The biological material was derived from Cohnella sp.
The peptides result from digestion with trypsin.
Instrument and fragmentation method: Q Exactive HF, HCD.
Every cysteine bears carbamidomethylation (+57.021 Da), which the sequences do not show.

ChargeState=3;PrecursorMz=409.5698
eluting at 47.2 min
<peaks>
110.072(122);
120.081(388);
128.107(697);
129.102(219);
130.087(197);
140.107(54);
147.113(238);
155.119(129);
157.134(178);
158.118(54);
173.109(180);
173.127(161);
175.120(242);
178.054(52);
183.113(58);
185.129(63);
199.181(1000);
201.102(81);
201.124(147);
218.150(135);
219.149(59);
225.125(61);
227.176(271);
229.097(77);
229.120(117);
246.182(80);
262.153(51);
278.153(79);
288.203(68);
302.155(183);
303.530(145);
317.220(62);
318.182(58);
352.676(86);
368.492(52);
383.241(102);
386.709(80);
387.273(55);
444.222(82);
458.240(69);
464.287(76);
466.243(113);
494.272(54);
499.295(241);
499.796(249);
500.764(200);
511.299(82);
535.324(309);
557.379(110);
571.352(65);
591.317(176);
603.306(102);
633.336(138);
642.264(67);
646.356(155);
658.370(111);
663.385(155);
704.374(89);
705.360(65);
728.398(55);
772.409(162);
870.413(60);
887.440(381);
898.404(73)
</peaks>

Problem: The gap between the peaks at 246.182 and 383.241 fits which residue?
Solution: Spacing 137.059 -> histidine (H), residue mass 137.059.

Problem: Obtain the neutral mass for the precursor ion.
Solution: 1225.688 Da, calculated as (m/z − 1.00728) × 3.

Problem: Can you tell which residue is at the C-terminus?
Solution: Lysine, symbol K.

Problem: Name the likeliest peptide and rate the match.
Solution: LLLDNFQHVK
Match confidence: 99%
Other candidates: none

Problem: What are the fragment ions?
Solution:
y1 147.113
y2 246.182
y3 383.241
y4 511.299
y5 658.370
y6 772.409
y6^2 386.709
y7 887.440
y7^2 444.222
y8^2 500.764
b2 227.176
y1-H2O 129.102
y1-NH3 130.087
y4-NH3 494.272
y7-NH3 870.413
a2 199.181
imm H 110.072
imm F 120.081

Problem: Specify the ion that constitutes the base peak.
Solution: m/z 199.181 is identified as a2, representing the first 2 residues (LL), charge 1+, minus CO.